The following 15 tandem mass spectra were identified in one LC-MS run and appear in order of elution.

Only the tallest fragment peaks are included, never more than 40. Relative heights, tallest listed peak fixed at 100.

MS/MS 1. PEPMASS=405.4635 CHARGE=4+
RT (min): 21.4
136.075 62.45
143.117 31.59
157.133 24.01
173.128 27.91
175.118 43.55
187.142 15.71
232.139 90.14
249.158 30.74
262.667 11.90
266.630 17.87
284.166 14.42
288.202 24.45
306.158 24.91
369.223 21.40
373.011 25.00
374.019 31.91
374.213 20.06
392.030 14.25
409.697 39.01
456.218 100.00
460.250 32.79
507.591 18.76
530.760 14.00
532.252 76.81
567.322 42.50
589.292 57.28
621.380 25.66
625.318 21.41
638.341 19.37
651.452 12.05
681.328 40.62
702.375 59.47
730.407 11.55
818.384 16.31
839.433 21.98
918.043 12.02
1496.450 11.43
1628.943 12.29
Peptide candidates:
#1 VSRPDPQHLELDGR	90%
Monoisotopic mass: 1617.8223 Da | Cleavages seen: 6 of 13 | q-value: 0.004 | Precursor neutral mass: 1617.825 Da
Matched peaks:
456.218 → SRPD internal
232.139 → y2
702.375 → y6
589.292 → y5
175.118 → y1
460.250 → y4
839.433 → y7

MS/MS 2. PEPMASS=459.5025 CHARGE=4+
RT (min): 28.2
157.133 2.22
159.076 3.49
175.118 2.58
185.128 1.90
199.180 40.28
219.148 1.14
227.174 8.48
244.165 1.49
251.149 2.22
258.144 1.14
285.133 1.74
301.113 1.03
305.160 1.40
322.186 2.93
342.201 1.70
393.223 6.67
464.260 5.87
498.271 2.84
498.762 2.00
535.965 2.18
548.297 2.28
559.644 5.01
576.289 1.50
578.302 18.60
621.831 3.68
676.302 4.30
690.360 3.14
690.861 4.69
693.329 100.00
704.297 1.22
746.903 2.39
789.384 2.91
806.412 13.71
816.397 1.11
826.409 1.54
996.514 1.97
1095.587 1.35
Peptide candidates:
#1 SAALLHFVGIAHRGEEK	90%
Monoisotopic mass: 1833.9850 Da | Cleavages seen: 8 of 16 | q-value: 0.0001 | Source protein: Branched-chain amino acid ABC transporter (LivG) (MSMEI_3167, I7FDP2) | Protein positions: 159-175 | Precursor neutral mass: 1833.981 Da
Matched peaks:
559.644 → y15^3
690.861 → y12^2 iso1
621.831 → y11^2
159.076 → b2
690.360 → y12^2
498.271 → y13^3
746.903 → y13^2
548.297 → y10^2
535.965 → y14^3
498.762 → y9^2
996.514 → y9
826.409 → y7
1095.587 → y10
258.144 → y2-H2O
Looks chimeric with: LIDNAAFR [z=2] - y1 175.118, b2 227.174, y2 322.186, b3 342.201, y3 393.223, y4 464.260, y5 578.302, y6 693.329, y7 806.412

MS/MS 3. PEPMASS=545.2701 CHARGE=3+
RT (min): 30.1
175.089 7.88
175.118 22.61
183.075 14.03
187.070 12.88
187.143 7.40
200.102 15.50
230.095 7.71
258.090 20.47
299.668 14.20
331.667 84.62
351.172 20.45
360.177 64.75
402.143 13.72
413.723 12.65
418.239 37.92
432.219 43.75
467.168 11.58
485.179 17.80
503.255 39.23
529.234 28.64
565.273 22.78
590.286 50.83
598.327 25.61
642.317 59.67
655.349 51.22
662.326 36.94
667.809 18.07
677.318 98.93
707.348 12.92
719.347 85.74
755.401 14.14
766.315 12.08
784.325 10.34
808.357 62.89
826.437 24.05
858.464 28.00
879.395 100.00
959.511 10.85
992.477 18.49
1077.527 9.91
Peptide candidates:
#1 AQGSGQIIAMSSAAGER	99%
Monoisotopic mass: 1632.7890 Da | Cleavages seen: 10 of 16 | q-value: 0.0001 | Source protein: Decaprenylphosphoryl-2-keto-beta-D-erythro-pentose reductase (dprE2, A0R610) | Protein positions: 136-152 | Precursor neutral mass: 1632.788 Da
Matched peaks:
879.395 → y9
677.318 → y7
808.357 → y8
642.317 → b7
590.286 → y6
432.219 → y4
503.255 → y5
529.234 → b6
826.437 → b9
175.118 → y1
992.477 → y10
200.102 → b2
755.401 → b8
183.075 → b2-NH3
Looks chimeric with: ADLPC[Carbamidomethyl]GSTIGPM[Oxidation]TAAR [z=3] - b2 187.070, y4 418.239, y5 565.273, y6 662.326, y7 719.347, y11 1077.527

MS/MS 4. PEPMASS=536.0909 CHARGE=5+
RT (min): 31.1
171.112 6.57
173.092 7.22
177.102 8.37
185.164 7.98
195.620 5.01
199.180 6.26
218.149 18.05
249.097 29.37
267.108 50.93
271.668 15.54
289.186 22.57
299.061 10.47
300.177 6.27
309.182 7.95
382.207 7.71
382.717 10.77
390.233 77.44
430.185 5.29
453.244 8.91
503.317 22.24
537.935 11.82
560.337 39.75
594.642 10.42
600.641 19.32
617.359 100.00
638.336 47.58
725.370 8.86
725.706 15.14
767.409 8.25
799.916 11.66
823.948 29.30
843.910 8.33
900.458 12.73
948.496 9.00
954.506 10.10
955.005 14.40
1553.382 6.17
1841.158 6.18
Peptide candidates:
#1 [Acetyl]-SHPGATASDRHKVVIIGSGFGGLTAAK	90%
Monoisotopic mass: 2675.4143 Da | Cleavages seen: 9 of 26 | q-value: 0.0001 | Source protein: NADH:ubiquinone reductase (non-electrogenic) (ndh, A0QYD6) | Protein positions: 2-28 | Precursor neutral mass: 2675.418 Da
Matched peaks:
617.359 → y7
390.233 → y4
267.108 → b2
638.336 → b19^3
560.337 → y6
249.097 → b2-H2O
289.186 → y3
503.317 → y5
218.149 → y2
271.668 → y6-H2O^2
725.706 → b22^3 iso1
799.916 → b15^2
382.717 → y8^2
725.370 → b22^3
309.182 → y7^2
173.092 → AT internal
171.112 → IG internal
300.177 → y7-H2O^2
195.620 → y4^2

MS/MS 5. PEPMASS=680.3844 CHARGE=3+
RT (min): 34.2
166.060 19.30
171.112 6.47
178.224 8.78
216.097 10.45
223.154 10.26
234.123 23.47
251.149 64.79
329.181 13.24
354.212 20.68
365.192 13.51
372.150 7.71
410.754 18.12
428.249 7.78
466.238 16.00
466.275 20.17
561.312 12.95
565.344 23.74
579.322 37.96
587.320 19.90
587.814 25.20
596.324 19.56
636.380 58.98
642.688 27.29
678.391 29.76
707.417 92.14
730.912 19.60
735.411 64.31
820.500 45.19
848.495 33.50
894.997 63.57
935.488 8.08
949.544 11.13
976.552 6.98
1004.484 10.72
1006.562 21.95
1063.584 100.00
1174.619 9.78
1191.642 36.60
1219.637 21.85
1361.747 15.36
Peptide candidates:
#1 IHNTLVGIQGGEIAAVYRK	99%
Monoisotopic mass: 2038.1324 Da | Cleavages seen: 16 of 18 | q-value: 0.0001 | Source protein: Nitrilase/cyanide hydratase and apolipoprotein N-acyltransferase (MSMEG_3347, A0QXL6) | Protein positions: 94-112 | Precursor neutral mass: 2038.131 Da
Matched peaks:
1063.584 → y10
707.417 → y6
251.149 → b2
735.411 → b7
894.997 → y17^2
636.380 → y5
820.500 → y7
579.322 → b5
1191.642 → y11
848.495 → b8
678.391 → b6
642.688 → y18^3
587.814 → y11-NH3^2
565.344 → y4
1006.562 → y9
1219.637 → b12
354.212 → y6^2
466.275 → y3
587.320 → y11-H2O^2
730.912 → y14^2
596.324 → y11^2
410.754 → y7^2
466.238 → b4
1361.747 → y13
365.192 → b3
329.181 → NTL internal
561.312 → b5-H2O
949.544 → y8
216.097 → NT internal
223.154 → a2
1174.619 → y11-NH3
428.249 → NTLV internal
372.150 → QGGE internal
976.552 → b9
171.112 → GI internal

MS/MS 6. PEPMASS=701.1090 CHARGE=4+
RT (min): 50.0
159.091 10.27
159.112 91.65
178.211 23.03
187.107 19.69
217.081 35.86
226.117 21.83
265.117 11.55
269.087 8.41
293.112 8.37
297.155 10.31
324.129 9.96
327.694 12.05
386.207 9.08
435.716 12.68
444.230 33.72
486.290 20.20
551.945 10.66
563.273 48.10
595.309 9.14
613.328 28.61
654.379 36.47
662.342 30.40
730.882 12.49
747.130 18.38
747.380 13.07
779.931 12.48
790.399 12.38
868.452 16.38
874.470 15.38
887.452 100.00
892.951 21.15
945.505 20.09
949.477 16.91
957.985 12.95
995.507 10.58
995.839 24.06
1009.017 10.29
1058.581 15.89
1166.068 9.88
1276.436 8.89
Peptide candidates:
#1 EYLKDHDTEGLKIQIMPQVWAMR	90%
Monoisotopic mass: 2800.4040 Da | Cleavages seen: 6 of 22 | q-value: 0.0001 | Source protein: Isocitrate dehydrogenase [NADP] (MSMEG_1654, A0QSZ3) | Protein positions: 507-529 | Precursor neutral mass: 2800.407 Da
Matched peaks:
887.452 → y7
563.273 → y4
444.230 → y7^2
662.342 → y5
949.477 → b16-NH3^2
957.985 → b16^2
435.716 → y7-NH3^2
790.399 → y6
265.117 → a2
159.091 → imm(W)
595.309 → b15^3
293.112 → b2

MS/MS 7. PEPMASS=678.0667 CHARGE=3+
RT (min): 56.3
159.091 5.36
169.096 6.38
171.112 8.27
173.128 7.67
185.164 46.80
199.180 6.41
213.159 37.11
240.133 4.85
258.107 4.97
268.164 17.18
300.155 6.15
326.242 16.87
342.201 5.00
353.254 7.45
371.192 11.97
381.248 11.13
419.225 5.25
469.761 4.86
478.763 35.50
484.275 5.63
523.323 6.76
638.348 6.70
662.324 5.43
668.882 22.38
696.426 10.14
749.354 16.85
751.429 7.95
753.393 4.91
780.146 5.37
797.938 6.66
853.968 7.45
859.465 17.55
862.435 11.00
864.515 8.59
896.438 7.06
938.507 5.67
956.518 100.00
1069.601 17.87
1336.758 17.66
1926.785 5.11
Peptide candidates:
#1 VILLDAAPAVLPPMGEKLGK	90%
Monoisotopic mass: 2031.1802 Da | Cleavages seen: 7 of 19 | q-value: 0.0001 | Source protein: NADH:ubiquinone reductase (non-electrogenic) (ndh, A0QYD6) | Protein positions: 208-227 | Precursor neutral mass: 2031.178 Da
Matched peaks:
956.518 → y9
185.164 → a2
213.159 → b2
478.763 → y9^2
668.882 → y13^2
1069.601 → y10
1336.758 → y13
859.465 → y8
268.164 → PAV internal
326.242 → b3
371.192 → LDAA internal
381.248 → PAVL internal
696.426 → b7
864.515 → b9
171.112 → AV internal
853.968 → y17^2
169.096 → AP internal
300.155 → LDA internal
938.507 → y9-H2O
342.201 → LLD internal
258.107 → DAA internal
469.761 → y9-H2O^2
240.133 → AAP internal

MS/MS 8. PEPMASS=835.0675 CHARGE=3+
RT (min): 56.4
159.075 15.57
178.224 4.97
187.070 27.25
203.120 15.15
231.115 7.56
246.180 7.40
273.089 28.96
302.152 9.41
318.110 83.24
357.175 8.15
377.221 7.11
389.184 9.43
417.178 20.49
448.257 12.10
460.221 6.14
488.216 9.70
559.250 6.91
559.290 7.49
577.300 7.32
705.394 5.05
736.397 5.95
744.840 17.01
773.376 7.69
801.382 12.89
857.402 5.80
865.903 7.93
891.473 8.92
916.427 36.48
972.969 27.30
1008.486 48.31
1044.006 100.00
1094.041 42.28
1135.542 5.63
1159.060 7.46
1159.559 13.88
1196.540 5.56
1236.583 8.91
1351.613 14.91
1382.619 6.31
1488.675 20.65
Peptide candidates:
#1 DAMVAALTELHDTDEWKEAMVK	99%
Monoisotopic mass: 2502.1771 Da | Cleavages seen: 18 of 21 | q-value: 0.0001 | Precursor neutral mass: 2502.181 Da
Matched peaks:
1044.006 → y18^2
318.110 → b3
1008.486 → y17^2
916.427 → y15^2
972.969 → y16^2
187.070 → b2
1488.675 → y12
417.178 → b4
744.840 → y12^2
159.075 → a2
203.120 → MV-CO internal
1351.613 → y11
1159.559 → y20^2 iso1
801.382 → y13^2
448.257 → y4
488.216 → b5
389.184 → a4
302.152 → AMV internal
891.473 → y7
1236.583 → y10
865.903 → y14^2
773.376 → b8
231.115 → MV internal
559.290 → y5-H2O
1159.060 → y20^2
246.180 → y2
577.300 → y5
377.221 → y3
559.250 → b6
460.221 → a5
1135.542 → y9
705.394 → y6

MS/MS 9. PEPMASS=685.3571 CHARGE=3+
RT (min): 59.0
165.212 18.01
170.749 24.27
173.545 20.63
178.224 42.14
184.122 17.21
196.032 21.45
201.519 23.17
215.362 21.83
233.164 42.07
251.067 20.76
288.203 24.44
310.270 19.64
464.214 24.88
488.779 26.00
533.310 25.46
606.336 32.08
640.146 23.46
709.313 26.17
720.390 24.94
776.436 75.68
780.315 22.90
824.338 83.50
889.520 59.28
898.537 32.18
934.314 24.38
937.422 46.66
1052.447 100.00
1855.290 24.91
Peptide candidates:
#1 LHNAVALGLIDIDEFEER	90%
Monoisotopic mass: 2053.0480 Da | Cleavages seen: 7 of 17 | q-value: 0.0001 | Source protein: DUF1707 domain-containing protein (MSMEG_2585, A0QVI4) | Protein positions: 25-42 | Precursor neutral mass: 2053.049 Da
Matched peaks:
1052.447 → y8
824.338 → y6
776.436 → b8
889.520 → b9
937.422 → y7
606.336 → b6
709.313 → y5

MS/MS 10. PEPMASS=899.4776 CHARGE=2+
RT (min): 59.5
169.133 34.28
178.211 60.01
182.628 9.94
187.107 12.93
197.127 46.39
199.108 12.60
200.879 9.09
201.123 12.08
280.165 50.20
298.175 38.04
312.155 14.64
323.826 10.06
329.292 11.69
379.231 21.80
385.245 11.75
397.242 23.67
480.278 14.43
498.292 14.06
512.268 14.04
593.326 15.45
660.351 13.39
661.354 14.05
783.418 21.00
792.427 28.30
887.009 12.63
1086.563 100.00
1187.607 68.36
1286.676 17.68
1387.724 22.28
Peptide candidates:
#1 DVPVTVTPLTDIEEAAK	90%
Monoisotopic mass: 1796.9408 Da | Cleavages seen: 7 of 16 | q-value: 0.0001 | Source protein: Magnesium transporter MgtE (mgtE, A0R5Q0) | Protein positions: 206-222 | Precursor neutral mass: 1796.941 Da
Matched peaks:
1086.563 → y10
1187.607 → y11
280.165 → PVT-H2O internal
197.127 → VP internal
298.175 → PVT internal
169.133 → VP-CO internal
792.427 → y15^2
397.242 → VPVT internal
1387.724 → y13
783.418 → y15-H2O^2
1286.676 → y12
593.326 → b6-H2O
312.155 → b3
498.292 → PVTVT internal
512.268 → b5
660.351 → y6
187.107 → a2
199.108 → TP internal
201.123 → y2-NH3

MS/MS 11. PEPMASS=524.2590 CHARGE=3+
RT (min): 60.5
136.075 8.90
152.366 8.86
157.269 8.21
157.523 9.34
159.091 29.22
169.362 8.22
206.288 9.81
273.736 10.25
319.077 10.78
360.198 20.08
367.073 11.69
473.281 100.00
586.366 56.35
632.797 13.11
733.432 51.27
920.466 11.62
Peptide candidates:
#1 SGQDYTWFILNAR	90%
Monoisotopic mass: 1569.7576 Da | Cleavages seen: 4 of 12 | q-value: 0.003 | Source protein: KsdD-like steroid dehydrogenase MSMEG_5835 (MSMEG_5835, A0R4H4) | Protein positions: 330-342 | Precursor neutral mass: 1569.755 Da
Matched peaks:
473.281 → y4
586.366 → y5
733.432 → y6
159.091 → imm(W)
360.198 → y3
136.075 → imm(Y)

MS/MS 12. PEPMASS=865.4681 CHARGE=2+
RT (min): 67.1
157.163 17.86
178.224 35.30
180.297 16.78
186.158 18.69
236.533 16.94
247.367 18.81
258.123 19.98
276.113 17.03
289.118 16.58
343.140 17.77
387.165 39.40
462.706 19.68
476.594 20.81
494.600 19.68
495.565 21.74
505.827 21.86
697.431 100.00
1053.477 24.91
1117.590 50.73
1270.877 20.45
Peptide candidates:
#1 WAELIFTGDPGLAIAR	90%
Monoisotopic mass: 1728.9199 Da | Cleavages seen: 4 of 15 | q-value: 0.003 | Source protein: Nitrilotriacetate monooxygenase component A (MSMEG_6641, A0R6R2) | Protein positions: 242-257 | Precursor neutral mass: 1728.922 Da
Matched peaks:
697.431 → y7
1117.590 → y11
387.165 → b3
258.123 → b2

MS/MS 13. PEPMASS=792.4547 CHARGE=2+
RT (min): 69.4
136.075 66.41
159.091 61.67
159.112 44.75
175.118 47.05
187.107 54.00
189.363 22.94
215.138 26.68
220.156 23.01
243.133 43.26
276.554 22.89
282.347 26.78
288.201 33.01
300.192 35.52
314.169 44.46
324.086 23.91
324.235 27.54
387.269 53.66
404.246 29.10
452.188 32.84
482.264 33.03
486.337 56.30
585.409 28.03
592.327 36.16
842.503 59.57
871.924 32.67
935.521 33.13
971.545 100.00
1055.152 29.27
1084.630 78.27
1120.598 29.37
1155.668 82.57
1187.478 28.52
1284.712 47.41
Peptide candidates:
#1 SVLEALEEQVVVLR	99%
Monoisotopic mass: 1582.8930 Da | Cleavages seen: 11 of 13 | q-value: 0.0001 | Source protein: Heat-inducible transcription repressor HrcA (hrcA, A0R0T9) | Protein positions: 255-268 | Precursor neutral mass: 1582.895 Da
Matched peaks:
971.545 → y8
1155.668 → y10
1084.630 → y9
842.503 → y7
486.337 → y4
187.107 → b2
387.269 → y3
1284.712 → y11
175.118 → y1
159.112 → a2
314.169 → LEA internal
243.133 → LE internal
300.192 → b3
288.201 → y2
585.409 → y5
215.138 → LE-CO internal

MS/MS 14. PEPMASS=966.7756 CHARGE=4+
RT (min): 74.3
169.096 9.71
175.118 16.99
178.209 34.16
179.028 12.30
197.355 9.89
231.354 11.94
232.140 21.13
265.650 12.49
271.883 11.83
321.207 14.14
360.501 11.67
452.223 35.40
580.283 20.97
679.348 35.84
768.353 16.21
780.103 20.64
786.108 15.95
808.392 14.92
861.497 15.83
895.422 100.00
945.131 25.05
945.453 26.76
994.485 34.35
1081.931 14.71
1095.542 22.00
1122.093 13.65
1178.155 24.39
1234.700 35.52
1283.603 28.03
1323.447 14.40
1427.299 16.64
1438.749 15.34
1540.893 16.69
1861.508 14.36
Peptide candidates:
#1 LITAIVKPFTLEDVKTGLEQTGILGMTVSEVQGYGR	90%
Monoisotopic mass: 3863.0754 Da | Cleavages seen: 13 of 35 | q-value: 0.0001 | Source protein: Nitrogen regulatory protein P-II (MSMEG_2426, A0QV28) | Protein positions: 3-38 | Precursor neutral mass: 3863.073 Da
Matched peaks:
895.422 → y8
679.348 → y6
1234.700 → b23^2
452.223 → y4
994.485 → y9
1283.603 → y12
1178.155 → b22^2
1095.542 → y10
232.140 → y2
580.283 → y5
175.118 → y1
1540.893 → b14
1427.299 → b27-NH3^2
808.392 → y7

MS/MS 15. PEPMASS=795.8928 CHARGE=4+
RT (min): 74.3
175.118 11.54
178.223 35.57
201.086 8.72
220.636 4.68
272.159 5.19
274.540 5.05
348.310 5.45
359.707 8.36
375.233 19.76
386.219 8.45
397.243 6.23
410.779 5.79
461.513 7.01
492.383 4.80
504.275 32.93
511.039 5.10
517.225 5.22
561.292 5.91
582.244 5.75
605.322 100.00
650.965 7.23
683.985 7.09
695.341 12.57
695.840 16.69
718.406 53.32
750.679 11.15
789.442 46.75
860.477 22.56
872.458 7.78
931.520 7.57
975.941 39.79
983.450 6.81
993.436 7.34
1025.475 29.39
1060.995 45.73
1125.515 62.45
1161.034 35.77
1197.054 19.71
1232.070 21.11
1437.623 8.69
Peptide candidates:
#1 LGDGPVHMDTLGEDVREEVAEAAALTESLR	90%
Monoisotopic mass: 3179.5405 Da | Cleavages seen: 12 of 29 | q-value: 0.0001 | Source protein: NAD(P)H nitroreductase acg (MSMEI_5108, I7G751) | Protein positions: 144-173 | Precursor neutral mass: 3179.542 Da
Matched peaks:
605.322 → y5
1125.515 → b21^2
718.406 → y6
789.442 → y7
1060.995 → b20^2
975.941 → b18^2
1161.034 → b22^2
504.275 → y4
1025.475 → b19^2
860.477 → y8
1232.070 → b24^2
375.233 → y3
175.118 → y1
750.679 → b21^3
201.086 → AE internal
1437.623 → b14
386.219 → y7-H2O^2
359.707 → y6^2
872.458 → y16^2
931.520 → y9
650.965 → b18^3
683.985 → b19^3
272.159 → TLG internal

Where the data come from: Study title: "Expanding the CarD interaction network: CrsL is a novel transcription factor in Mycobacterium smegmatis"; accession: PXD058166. Sample from Mycolicibacterium smegmatis. Proteolytic enzyme: trypsin. Fragmentation was carried out by HCD, with Orbitrap Fusion Lumos as the instrument.